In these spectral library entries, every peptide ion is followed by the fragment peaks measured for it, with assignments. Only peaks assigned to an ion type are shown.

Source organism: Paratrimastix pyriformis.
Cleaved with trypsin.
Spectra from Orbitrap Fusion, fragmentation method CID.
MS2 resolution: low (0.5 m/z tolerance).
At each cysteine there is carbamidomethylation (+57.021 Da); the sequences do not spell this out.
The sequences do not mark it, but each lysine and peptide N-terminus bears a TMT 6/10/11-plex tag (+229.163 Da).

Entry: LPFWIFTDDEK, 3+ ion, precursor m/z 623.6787
376.34 75 y1
444.16 49 b5++
492.23 46 y6++
505.30 40 y2
517.46 46 b6++
568.08 100 b7++
602.27 15 y3-H2O
617.84 16 prec-H2O+++
682.87 24 b9++
735.38 42 y4
736.25 15 y4 M+1
747.77 50 b10++
773.47 18 b4
Confidence: 0.99